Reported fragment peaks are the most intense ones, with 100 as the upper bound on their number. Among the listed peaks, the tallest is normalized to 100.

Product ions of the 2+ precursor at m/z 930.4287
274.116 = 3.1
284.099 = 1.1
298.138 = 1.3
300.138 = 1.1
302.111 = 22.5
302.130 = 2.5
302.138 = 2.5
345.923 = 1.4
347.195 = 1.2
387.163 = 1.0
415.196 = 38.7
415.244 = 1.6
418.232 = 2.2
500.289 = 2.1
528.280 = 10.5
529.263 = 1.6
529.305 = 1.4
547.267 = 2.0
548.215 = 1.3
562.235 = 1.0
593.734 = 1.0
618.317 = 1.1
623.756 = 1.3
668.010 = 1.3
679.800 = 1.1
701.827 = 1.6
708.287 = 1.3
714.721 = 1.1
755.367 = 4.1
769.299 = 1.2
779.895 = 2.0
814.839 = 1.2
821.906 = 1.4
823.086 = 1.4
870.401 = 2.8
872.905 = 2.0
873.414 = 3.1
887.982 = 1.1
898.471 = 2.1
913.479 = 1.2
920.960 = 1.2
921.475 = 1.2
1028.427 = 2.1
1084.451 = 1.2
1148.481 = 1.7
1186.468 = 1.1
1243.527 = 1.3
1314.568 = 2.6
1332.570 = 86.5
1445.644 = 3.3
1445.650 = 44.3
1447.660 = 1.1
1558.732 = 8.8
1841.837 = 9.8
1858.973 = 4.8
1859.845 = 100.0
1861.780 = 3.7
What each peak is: y3 (347.195), y4 (418.232), y5 (547.267), y6 (618.317), y7 (755.367), y8 (870.401), y10 (1148.481), y12 (1332.570), y13 (1445.650), y14 (1558.732), y15²⁺ (872.905), b2 (302.111), b3 (415.196), b4 (528.280), y5-H2O (529.263), y12-H2O (1314.568), b2-H2O (284.099), a2 (274.116), a4 (500.289), precursor (1859.845), y15²⁺ isotope (873.414)
Best match: DWILPSDYDHAEAEAK
Conf.: secure, 99%
Elemental formula: C83H118N20O29
Theoretical neutral mass: 1858.8374 Da
Precursor mass error: +2.9 ppm
Bonds covered: 11 of 15
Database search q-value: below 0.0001
Stretches of unproven order: P5-S6, D7-Y8, E14-K16

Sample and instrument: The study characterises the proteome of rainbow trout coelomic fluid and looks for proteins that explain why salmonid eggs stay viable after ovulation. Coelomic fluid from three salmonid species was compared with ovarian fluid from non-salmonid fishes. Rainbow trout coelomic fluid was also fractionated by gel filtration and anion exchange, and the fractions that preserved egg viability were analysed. The peptides come from proteins digested with trypsin. The experiment used timsTOF Pro as its mass spectrometer.